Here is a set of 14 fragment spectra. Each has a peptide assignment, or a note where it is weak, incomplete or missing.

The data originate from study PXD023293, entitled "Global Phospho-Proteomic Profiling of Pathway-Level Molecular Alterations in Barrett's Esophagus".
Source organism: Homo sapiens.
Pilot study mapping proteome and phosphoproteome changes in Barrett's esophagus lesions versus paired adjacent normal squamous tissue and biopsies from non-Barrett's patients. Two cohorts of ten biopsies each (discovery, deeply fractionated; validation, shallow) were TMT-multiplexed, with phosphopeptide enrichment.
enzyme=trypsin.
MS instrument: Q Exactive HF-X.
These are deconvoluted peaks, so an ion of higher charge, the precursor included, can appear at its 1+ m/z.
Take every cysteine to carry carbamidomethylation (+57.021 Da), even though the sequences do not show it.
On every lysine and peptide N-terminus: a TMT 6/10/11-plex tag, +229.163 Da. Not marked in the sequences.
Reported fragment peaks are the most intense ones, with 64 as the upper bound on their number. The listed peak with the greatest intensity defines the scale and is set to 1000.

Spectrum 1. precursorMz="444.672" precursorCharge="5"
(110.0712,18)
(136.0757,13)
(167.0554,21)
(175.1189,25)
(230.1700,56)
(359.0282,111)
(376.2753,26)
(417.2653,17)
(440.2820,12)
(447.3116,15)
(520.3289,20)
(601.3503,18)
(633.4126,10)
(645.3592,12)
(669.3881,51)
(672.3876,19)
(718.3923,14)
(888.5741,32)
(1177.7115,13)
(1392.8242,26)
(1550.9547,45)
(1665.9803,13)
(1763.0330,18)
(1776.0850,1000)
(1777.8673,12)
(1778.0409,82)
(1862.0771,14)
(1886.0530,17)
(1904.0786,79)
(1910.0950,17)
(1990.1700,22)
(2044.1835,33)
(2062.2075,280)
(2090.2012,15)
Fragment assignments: 230.17 is intact tag, 376.28 is y1, 440.28 is b2-NH3, 669.39 is b4, 1550.95 is y7, 1665.98 is y8, 1763.03 is y9
Best candidate: ARPDAEKKEMK - 0.90
Source protein: Actin-related protein 2/3 complex subunit 2 (ARPC2, O15144); Taxon: Homo sapiens; Stretches of unproven order: A1-R2, A5-M10

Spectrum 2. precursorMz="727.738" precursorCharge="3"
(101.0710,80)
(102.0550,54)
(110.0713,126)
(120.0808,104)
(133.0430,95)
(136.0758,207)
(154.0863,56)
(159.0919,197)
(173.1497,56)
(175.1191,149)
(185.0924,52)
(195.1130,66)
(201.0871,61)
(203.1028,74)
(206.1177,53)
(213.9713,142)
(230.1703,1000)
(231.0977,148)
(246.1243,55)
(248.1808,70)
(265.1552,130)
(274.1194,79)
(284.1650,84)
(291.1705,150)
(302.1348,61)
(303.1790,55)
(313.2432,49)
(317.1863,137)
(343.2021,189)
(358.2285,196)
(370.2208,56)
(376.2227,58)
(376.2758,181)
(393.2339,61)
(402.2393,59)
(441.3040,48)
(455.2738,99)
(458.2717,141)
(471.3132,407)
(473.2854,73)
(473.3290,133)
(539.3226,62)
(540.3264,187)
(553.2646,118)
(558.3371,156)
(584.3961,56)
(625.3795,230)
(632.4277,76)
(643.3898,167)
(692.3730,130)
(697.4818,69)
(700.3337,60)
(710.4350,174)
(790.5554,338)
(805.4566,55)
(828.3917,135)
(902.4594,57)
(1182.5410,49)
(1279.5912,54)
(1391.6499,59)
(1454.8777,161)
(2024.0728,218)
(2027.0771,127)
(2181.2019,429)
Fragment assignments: 101.07 is imm(Q), 120.08 is imm(F), 133.04 is imm(C(cam)), 136.08 is imm(Y), 230.17 is intact tag, 376.28 is y1, 393.23 is b1, 553.26 is b2, 700.33 is b3, 790.56 is y3, 828.39 is b4, 1391.65 is b9, 2181.20 is prec
Best candidate: YCFQITSFDGKK - 0.90
Source protein: DCC-interacting protein 13-alpha (APPL1, Q9UKG1); Taxon: Homo sapiens; Stretches of unproven order: I5-D9, G10-K11

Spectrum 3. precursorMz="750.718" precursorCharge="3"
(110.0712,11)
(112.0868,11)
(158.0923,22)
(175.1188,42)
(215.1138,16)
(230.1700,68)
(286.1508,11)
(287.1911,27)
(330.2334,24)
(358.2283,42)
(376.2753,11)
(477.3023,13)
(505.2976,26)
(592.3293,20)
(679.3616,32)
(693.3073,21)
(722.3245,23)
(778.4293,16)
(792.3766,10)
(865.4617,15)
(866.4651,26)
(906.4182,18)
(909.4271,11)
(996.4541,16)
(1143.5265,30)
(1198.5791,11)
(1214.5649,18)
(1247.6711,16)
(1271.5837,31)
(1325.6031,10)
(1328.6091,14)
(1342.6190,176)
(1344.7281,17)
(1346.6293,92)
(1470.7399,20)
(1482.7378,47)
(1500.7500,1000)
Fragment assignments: 112.09 is imm(R-NH3), 158.09 is y1-NH3, 175.12 is y1, 230.17 is intact tag, 693.31 is b4, 792.38 is b5, 906.42 is b6, 1247.67 is y11, 1344.73 is y12
Best candidate: DTSCVNPPTVQNAYIVSR - 0.90
Source protein: Complement factor H (CFH, P08603); Taxon: Homo sapiens; Stretches of unproven order: D1-C4, P8-S17

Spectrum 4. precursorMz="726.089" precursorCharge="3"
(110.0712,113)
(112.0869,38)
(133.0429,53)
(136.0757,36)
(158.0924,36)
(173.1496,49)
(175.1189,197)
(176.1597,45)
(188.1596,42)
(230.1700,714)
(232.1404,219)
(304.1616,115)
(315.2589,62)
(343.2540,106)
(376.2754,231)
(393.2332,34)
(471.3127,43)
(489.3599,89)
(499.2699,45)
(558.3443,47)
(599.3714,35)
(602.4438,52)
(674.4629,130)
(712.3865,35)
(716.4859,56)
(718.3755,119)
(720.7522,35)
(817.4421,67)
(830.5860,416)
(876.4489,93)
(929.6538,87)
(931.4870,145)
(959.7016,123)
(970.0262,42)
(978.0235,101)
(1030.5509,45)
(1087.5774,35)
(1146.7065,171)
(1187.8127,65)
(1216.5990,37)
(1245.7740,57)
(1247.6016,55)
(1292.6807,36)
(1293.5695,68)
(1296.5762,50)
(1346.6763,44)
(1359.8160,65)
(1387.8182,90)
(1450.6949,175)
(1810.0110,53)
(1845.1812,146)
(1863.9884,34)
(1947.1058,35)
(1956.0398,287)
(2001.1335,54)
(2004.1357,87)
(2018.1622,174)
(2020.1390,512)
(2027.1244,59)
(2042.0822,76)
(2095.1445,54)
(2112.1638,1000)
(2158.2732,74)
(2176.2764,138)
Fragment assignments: 133.04 is imm(C(cam)), 230.17 is intact tag, 315.26 is a1, 343.25 is b1, 376.28 is y1, 558.34 is b4, 718.38 is b5, 817.44 is b6, 830.59 is y3, 929.65 is y4, 931.49 is b7, 1030.55 is b8, 1087.58 is b9, 1146.71 is y6, 1245.77 is y7, 1247.60 is b10, 1346.68 is b11, 1359.82 is y8
Best candidate: LGGTCVNVGCVPKK - 0.99
Source protein: Glutathione reductase, mitochondrial (GSR, P00390); Taxon: Homo sapiens; Stretches of unproven order: G2-T4, P12-K13

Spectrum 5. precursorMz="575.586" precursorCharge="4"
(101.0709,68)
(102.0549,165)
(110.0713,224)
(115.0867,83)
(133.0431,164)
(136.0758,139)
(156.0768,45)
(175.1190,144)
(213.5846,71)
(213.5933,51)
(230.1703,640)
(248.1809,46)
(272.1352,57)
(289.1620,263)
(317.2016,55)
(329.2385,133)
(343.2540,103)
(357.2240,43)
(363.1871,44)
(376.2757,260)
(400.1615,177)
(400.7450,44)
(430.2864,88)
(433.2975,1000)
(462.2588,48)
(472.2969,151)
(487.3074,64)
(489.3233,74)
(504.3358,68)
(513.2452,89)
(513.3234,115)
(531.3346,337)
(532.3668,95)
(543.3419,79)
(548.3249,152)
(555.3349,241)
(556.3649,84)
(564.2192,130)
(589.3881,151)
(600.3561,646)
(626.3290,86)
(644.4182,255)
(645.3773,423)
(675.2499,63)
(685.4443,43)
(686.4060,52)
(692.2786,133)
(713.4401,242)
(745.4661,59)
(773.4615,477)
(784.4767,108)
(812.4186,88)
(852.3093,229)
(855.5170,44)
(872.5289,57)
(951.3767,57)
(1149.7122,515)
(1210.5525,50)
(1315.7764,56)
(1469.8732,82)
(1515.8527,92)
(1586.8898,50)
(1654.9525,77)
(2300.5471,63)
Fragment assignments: 101.07 is imm(Q), 102.05 is imm(E), 230.17 is intact tag, 343.25 is b1, 376.28 is y1, 433.30 is y2, 472.30 is b2, 543.34 is int. KAN, 548.32 is y3, 600.36 is b3, 645.38 is y4, 685.44 is a4, 686.41 is int. AEQK, 713.44 is b4, 784.48 is b5, 855.52 is b6, 1315.78 is y8, 1469.87 is b9, 1515.85 is y10, 1586.89 is y11, 1654.95 is b11
Best candidate: LEQIAAEQKANPDGK - 0.99
Source protein: RNA-binding protein Raly (RALY, Q9UKM9); Taxon: Homo sapiens; Stretches of unproven order: Q8-K9, A10-N11

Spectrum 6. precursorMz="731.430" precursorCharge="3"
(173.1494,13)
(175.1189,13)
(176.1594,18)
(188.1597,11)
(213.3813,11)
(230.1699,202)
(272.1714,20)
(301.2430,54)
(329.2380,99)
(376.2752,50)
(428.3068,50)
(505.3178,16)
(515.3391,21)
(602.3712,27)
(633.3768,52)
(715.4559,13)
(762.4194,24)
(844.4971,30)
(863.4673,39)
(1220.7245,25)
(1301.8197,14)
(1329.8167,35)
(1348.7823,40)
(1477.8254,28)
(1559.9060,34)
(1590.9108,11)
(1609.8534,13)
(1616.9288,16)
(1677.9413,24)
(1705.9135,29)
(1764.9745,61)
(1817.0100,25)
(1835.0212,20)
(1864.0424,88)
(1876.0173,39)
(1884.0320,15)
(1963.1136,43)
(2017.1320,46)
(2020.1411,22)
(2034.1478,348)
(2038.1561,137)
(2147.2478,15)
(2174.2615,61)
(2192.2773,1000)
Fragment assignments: 230.17 is intact tag, 301.24 is a1, 329.24 is b1, 376.28 is y1, 428.31 is b2, 505.32 is y2, 515.34 is b3, 602.37 is b4, 633.38 is y4, 715.46 is b5, 762.42 is y5, 844.50 is b6, 863.47 is y6, 1220.72 is y7, 1301.82 is a8, 1329.82 is b8, 1348.78 is y8, 1477.83 is y9, 1559.91 is b10, 1590.91 is y10, 1616.93 is b11, 1677.94 is y11, 1764.97 is y12, 1817.01 is b13, 1864.04 is y13, 2192.28 is prec
Best candidate: VVSSIEQKTEGAEK - 0.99
Source protein: 14-3-3 protein zeta/delta (YWHAZ, P63104); Taxon: Homo sapiens; Stretches of unproven order: none

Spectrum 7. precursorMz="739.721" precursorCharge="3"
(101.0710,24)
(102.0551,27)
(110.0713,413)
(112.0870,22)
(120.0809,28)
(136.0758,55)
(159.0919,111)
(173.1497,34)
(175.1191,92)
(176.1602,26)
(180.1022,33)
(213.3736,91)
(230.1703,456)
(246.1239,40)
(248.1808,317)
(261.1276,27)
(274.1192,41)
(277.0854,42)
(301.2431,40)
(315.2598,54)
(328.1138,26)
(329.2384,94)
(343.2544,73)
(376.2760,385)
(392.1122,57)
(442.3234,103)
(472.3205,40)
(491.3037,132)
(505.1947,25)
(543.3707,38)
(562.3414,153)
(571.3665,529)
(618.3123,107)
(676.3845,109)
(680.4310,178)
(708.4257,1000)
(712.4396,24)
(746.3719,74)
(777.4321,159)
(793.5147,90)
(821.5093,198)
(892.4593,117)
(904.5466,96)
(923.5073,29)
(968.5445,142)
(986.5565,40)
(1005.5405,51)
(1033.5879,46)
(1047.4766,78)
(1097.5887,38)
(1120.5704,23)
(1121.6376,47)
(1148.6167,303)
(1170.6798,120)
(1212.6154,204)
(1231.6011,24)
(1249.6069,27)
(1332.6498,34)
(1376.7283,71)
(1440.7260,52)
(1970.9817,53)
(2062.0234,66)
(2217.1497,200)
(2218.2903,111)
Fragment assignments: 102.06 is imm(E), 110.07 is imm(H), 230.17 is intact tag, 261.13 is int. IM[Oxidation], 277.09 is int. M[Oxidation]E, 301.24 is a1, 329.24 is b1, 376.28 is y1, 392.11 is int. M[Oxidation]ED, 442.32 is b2, 491.30 is y2, 505.19 is int. IM[Oxidation]ED, 543.37 is a3, 562.34 is y3, 571.37 is b3, 676.38 is y4, 680.43 is a4, 708.43 is b4, 746.37 is y11-H2O^2+, 777.43 is y5, 793.51 is a5, 821.51 is b5, 892.46 is y6, 904.55 is b6-CH4SO, 968.54 is b6, 1005.54 is y7, 1033.59 is b7-CH4SO, 1097.59 is b7, 1120.57 is y8, 1148.62 is b8-CH4SO, 1212.62 is b8, 1231.60 is y9-H2O, 1249.61 is y9, 1332.65 is y10-CH4SO, 1376.73 is b10-CH4SO, 1440.73 is b10, 2217.15 is prec
Best candidate: VIEHIM[Oxidation]EDLDTNADK - 0.99
Source protein: Protein S100-A9 (S100A9, P06702); Taxon: Homo sapiens; Stretches of unproven order: none

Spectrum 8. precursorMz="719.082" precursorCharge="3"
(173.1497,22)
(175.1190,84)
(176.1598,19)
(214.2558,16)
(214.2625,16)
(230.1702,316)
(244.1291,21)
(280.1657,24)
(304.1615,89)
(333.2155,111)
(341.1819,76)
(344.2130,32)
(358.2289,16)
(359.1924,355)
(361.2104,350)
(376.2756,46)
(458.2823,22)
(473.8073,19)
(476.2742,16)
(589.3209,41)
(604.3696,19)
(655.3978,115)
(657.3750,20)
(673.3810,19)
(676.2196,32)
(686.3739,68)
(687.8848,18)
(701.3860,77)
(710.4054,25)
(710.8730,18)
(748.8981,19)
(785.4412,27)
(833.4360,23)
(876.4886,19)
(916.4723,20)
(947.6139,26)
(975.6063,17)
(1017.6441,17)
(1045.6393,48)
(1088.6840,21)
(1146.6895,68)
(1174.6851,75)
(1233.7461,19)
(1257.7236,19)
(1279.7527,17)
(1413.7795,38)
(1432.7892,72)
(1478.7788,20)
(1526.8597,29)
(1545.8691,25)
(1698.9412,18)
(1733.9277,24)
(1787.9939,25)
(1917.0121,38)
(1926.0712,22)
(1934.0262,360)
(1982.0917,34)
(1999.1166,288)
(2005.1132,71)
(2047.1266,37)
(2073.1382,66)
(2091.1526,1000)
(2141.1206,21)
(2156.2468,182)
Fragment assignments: 230.17 is intact tag, 344.21 is b1, 376.28 is y1, 657.38 is b4, 785.44 is b5, 876.49 is y5, 1233.75 is y6, 1279.75 is b7, 1698.94 is y10
Best candidate: NLEAQHKELEEK - 0.90
Source protein: Septin-7 (SEPTIN7, Q16181); Taxon: Homo sapiens; Stretches of unproven order: E3-A4, E8-E11

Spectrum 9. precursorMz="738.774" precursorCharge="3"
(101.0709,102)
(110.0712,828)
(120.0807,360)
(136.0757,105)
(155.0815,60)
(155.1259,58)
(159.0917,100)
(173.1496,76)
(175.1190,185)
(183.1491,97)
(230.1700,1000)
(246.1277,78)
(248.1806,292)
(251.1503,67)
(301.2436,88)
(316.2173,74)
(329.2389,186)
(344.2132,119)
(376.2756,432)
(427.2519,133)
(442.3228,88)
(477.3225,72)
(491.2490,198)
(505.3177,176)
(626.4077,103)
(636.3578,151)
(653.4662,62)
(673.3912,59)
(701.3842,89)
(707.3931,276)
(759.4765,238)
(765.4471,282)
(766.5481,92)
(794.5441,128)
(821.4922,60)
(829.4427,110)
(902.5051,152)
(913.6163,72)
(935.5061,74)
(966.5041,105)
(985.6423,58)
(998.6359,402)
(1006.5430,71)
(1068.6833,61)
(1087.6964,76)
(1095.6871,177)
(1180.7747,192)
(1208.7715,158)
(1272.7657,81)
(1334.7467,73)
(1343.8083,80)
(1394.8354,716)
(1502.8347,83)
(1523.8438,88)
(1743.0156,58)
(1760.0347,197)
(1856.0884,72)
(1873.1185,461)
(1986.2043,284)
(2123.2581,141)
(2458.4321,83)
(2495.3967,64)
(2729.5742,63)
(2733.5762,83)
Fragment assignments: 120.08 is imm(F), 230.17 is intact tag, 376.28 is y1, 505.32 is y2, 636.36 is y3, 707.39 is y4, 766.55 is a5, 794.54 is b5, 935.51 is y6, 998.64 is b7, 1006.54 is y7, 1095.69 is b8, 1180.77 is a9, 1208.77 is b9, 1394.84 is b11
Best candidate: RPVVLFGPIADIAMEK - 0.99
Source protein: Tight junction protein 2 (TJP2, Q9UDY2); Taxon: Homo sapiens; Stretches of unproven order: R1-L5, F6-G7

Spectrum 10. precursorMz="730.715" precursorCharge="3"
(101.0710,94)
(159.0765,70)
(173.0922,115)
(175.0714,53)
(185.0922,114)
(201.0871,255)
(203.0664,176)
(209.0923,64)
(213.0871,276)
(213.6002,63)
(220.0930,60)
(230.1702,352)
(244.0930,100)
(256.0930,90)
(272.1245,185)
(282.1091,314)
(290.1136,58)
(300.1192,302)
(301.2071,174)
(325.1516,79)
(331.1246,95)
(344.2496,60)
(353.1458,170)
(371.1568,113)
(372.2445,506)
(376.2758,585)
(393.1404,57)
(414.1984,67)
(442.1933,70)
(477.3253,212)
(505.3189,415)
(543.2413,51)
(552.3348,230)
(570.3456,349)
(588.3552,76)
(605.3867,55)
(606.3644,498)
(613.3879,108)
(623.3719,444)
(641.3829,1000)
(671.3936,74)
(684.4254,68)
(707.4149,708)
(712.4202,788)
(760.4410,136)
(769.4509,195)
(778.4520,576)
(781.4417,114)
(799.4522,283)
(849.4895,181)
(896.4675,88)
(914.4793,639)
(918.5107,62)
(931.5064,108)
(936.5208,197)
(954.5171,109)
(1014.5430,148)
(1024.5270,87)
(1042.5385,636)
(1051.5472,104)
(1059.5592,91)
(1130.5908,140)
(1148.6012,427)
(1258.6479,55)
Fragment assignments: 101.07 is imm(Q), 159.08 is int. AS, 173.09 is int. TA, 175.07 is int. SD-CO, 185.09 is int. PD-CO, 203.07 is int. SD, 213.09 is int. PD, 230.17 is intact tag, 244.09 is int. DQ, 282.11 is int. PDS-H2O, 300.12 is int. PDS, 301.21 is b1, 331.12 is int. SDQ, 344.25 is a2, 371.16 is int. PDSA, 372.24 is b2, 376.28 is y1, 442.19 is int. PDSAA, 505.32 is y2, 543.24 is int. PTAASD, 552.33 is b4-H2O, 570.35 is b4, 588.36 is y3-H2O, 606.36 is y3, 613.39 is a5, 623.37 is b5-H2O, 641.38 is b5, 684.43 is a6, 707.41 is y4, 712.42 is b6, 760.44 is y5-H2O, 778.45 is y5, 781.44 is b7-H2O, 799.45 is b7, 849.49 is y6, 896.47 is b8-H2O, 914.48 is b8, 918.51 is y7-H2O, 936.52 is y7, 1014.54 is a9, 1024.53 is b9-H2O, 1042.54 is b9, 1051.55 is y8, 1130.59 is y9-H2O, 1148.60 is y9, 1258.65 is y10-H2O
Best candidate: AAPTAASDQPDSAATTEK - 0.99
Source protein: Partner of Y14 and mago (PYM1, Q9BRP8); Taxon: Homo sapiens; Stretches of unproven order: P3-T4

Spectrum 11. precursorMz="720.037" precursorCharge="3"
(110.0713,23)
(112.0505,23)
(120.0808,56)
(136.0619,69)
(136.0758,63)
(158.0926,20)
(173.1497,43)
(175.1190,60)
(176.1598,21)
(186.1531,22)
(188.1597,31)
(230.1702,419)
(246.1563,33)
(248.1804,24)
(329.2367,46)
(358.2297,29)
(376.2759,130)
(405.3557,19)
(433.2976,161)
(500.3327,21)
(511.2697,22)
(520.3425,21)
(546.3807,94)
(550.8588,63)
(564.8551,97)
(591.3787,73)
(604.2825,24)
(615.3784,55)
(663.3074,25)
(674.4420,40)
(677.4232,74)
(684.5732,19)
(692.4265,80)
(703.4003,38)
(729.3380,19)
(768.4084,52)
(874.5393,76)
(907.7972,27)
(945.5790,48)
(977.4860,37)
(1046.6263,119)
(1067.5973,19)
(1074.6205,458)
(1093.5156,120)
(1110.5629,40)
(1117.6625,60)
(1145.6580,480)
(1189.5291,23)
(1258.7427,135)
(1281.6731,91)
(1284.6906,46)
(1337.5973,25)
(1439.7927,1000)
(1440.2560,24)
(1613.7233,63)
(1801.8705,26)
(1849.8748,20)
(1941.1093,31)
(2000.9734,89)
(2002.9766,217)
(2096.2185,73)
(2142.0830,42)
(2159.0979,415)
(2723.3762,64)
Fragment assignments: 120.08 is imm(F), 230.17 is intact tag, 358.23 is b1, 376.28 is y1, 433.30 is y2, 546.38 is y3, 674.44 is y4, 977.49 is b7, 1189.53 is b9-NH3, 1337.60 is b10
Best candidate: QSSSSRDDNMFQIGK - 0.90
Source protein: Activated RNA polymerase II transcriptional coactivator p15 (SUB1, P53999); Taxon: Homo sapiens; Stretches of unproven order: S2-D7, D8-M10

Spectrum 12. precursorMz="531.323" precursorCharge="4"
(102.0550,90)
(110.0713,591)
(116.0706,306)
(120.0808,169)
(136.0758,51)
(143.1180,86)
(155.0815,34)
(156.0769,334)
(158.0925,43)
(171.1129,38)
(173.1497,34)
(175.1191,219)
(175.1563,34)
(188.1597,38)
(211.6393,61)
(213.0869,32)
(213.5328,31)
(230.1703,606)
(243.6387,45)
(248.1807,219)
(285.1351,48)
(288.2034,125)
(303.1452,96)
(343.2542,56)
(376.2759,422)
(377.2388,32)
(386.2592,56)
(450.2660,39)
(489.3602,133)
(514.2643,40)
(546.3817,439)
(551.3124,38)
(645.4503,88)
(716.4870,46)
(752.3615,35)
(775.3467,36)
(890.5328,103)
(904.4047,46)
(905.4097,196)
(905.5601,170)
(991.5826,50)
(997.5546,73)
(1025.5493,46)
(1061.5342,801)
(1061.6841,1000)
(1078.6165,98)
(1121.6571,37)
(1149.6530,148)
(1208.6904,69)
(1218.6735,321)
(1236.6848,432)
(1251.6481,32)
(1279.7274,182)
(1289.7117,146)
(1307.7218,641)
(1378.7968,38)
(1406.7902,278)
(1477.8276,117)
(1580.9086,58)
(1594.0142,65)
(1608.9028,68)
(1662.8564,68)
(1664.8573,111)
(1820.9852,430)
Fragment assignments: 230.17 is intact tag, 376.28 is y1, 489.36 is y2, 546.38 is y3, 645.45 is y4, 716.49 is y5, 890.53 is b4, 991.58 is b5, 1078.62 is b6, 1121.66 is a7, 1149.65 is b7, 1208.69 is a8, 1218.67 is b8-H2O, 1236.68 is b8, 1279.73 is a9, 1289.71 is b9-H2O, 1307.72 is b9, 1378.80 is a10, 1406.79 is b10, 1477.83 is b11
Best candidate: TSKDTSASAVAVGLK - 0.99
Source protein: Trifunctional enzyme subunit alpha, mitochondrial (HADHA, P40939); Taxon: Homo sapiens; Stretches of unproven order: T1-D4

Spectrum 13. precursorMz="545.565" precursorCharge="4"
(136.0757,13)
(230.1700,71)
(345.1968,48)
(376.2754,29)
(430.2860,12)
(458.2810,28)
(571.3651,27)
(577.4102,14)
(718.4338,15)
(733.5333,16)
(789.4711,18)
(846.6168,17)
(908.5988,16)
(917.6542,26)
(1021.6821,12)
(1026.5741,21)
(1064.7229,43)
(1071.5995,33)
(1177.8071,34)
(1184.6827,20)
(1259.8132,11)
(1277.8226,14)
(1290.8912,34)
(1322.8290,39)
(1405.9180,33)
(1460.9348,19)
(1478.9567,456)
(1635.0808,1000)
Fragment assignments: 230.17 is intact tag, 345.20 is b1, 376.28 is y1, 430.29 is a2, 458.28 is b2, 733.53 is y2
Best candidate: DLTSGLGENACVKK - 0.80

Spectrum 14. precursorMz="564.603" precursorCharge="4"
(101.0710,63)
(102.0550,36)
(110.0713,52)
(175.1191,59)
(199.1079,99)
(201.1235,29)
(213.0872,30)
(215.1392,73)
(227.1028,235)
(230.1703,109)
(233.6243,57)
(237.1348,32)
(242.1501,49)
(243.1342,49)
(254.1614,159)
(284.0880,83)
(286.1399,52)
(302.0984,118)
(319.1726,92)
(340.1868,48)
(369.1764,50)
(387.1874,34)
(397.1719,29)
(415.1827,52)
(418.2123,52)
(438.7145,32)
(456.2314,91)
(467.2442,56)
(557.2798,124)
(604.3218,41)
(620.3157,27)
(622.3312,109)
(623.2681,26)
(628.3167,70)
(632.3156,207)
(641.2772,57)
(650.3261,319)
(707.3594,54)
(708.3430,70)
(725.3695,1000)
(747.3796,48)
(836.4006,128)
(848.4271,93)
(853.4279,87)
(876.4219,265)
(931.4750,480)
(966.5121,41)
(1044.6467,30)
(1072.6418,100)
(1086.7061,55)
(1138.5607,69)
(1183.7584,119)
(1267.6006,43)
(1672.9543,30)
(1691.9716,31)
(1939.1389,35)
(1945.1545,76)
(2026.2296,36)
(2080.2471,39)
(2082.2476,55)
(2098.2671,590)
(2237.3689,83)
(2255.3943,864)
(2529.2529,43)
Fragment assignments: 101.07 is imm(Q), 102.06 is imm(E), 230.17 is intact tag, 1044.65 is a5, 1072.64 is b5, 1086.71 is y6, 1183.76 is y7, 2255.39 is prec
Best candidate: EIEKNPPAQGKK - 0.60